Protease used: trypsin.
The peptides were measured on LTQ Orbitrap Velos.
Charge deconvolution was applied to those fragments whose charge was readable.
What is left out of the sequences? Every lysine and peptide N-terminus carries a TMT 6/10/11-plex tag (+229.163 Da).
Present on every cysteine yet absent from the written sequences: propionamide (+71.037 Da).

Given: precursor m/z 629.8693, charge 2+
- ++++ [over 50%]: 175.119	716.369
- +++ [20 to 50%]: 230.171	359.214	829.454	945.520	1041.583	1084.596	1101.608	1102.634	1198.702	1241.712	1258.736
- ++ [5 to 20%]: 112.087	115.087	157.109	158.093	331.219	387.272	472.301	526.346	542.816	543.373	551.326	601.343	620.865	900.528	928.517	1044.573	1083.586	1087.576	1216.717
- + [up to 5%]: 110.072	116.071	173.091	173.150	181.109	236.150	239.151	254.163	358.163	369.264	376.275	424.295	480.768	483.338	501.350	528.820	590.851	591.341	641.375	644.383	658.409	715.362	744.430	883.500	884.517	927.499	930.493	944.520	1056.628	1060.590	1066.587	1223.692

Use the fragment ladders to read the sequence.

The neutral mass is 1257.724 Da for the 2+ precursor at m/z 629.8693.

Starting from water plus a proton (19.018), the y series reads from the C-terminus:
y1 175.119: +156.101 = R
y2 331.219: +156.100 = R
y4 543.373: +212.154 = a mass that would fit L/I + V
y? 900.528: +357.155 = a gap that this step does not resolve
The gap from the last y ion to the whole peptide (MH+) is 358.20, which corresponds to E with the terminal +229.16

Beginning at a proton (1.007), read the b ions from the N-terminus:
b1 359.214: +358.207 = E with the terminal +229.16
b2 472.301: +113.087 = L/I
b3 601.343: +129.042 = E
b4 716.369: +115.026 = D
b5 829.454: +113.085 = L/I
b6 928.517: +99.063 = V
Last b ion to whole peptide (MH+, less water): 312.20 = a mass that would fit R + R

The match is the peptide ELEDLVRR. Its calculated mass is 1257.724 Da. The steps do not tell L from I, so the letters chosen there are not shown by the ladders.

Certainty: 0.99
Interpreted peaks: 112.087: imm. R-NH3, 157.109: y1-H2O, 158.093: y1-NH3, 175.119: y1, 230.171: whole tag, 331.219: y2, 358.163: internal LED, 359.214: b1, 369.264: internal LVR, 472.301: b2, 526.346: y4-NH3, 542.816: b7 2+, 543.373: y4, 601.343: b3, 620.865: parent-H2O 2+, 641.375: y5-NH3, 716.369: b4, 829.454: b5, 883.500: y7-NH3, 900.528: y7, 928.517: b6, 1258.736: parent